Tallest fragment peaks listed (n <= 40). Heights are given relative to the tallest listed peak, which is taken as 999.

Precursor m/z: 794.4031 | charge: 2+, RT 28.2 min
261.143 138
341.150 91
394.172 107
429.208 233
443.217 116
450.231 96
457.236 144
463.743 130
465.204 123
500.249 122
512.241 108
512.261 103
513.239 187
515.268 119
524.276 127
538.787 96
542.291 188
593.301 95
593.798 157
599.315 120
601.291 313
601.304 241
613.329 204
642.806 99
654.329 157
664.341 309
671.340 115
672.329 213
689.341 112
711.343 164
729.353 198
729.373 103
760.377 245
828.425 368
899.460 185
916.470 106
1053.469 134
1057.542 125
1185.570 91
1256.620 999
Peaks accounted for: y2+ +LE at 261.143, y7+ at 689.341, y8+ +A at 760.377, y10+ +GV at 916.470, b5+ at 443.217, b7+ +SA at 601.291, b8+ +A at 672.329, b9+ +G at 729.353, b10+ +V at 828.425, b11+ +A at 899.460, b13+ +SA at 1057.542, b14+ +Q at 1185.570, b15+ +A at 1256.620, y7-H2O+ at 671.340, b6-H2O+ at 512.241, b6-NH3+ at 513.239, b8-H2O+ at 654.329, b9-H2O+ at 711.343
Putative peptide: AAATQSAAGVASAQAALE (confidence 99%)
PTMs: none | Molecular formula: C65H110N20O26 | Error: +1.0 ppm | Share of listed intensity explained: 56% | Bond coverage: 10 of 17 | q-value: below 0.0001 | Protein: Multidrug resistance protein A, efflux pump (CCNA_03830, A0A0H3CCL9) | Organism: Caulobacter vibrioides

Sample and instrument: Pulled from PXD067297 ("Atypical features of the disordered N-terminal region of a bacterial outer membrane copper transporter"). Taxon: Caulobacter vibrioides NA1000. Recorded for this sample: strain: NA1000; medium: PYE. Enzymatic digestion was performed using trypsin. Note that the instrument was timsTOF Pro.